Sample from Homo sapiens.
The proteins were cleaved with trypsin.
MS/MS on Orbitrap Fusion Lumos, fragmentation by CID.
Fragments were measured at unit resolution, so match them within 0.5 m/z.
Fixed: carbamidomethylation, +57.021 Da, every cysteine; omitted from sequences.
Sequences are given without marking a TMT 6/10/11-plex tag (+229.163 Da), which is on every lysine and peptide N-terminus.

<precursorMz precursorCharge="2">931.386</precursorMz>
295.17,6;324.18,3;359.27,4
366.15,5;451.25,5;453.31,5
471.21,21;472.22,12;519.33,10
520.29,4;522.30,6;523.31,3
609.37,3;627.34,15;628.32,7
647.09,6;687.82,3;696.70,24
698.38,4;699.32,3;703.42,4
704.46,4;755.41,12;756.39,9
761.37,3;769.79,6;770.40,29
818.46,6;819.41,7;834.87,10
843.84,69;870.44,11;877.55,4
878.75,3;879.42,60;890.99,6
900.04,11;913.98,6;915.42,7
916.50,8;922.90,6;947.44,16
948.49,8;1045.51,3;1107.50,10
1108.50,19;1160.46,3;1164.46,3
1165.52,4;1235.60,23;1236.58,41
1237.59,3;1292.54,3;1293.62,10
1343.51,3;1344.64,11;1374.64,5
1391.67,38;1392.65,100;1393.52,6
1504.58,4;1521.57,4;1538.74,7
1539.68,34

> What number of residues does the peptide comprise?
Peptide length = 15 residues.

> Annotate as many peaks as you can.
324.18 [y3+], 471.21 [y4+], 627.34 [y6+], 698.38 [y7+], 755.41 [y8+], 915.42 [y9+], 1343.51 [y13+], 359.27 [b1+], 519.33 [b2+], 703.42 [b4+], 818.46 [b5+], 947.44 [b6+], 1107.50 [b7+], 1164.46 [b8+], 1235.60 [b9+], 1292.54 [b10+], 1391.67 [b11+], 1538.74 [b12+], 453.31 [y4-H2O+], 609.37 [y6-H2O+], 1374.64 [b11-NH3+], 520.29 [b2+ M+1], 628.32 [y6+ M+1], 948.49 [b6+ M+1]

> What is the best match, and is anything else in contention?
ECPSDECGAGVFM[+15.9949]AS
Estimated probability: 99%

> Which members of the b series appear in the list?
b1, b2, b4, b5, b6, b7, b8, b9, b10, b11 and b12.

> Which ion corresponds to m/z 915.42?
The identity of the m/z 915.42 peak is y9+: the last 9 residues (CGAGVFMAS), charge 1+.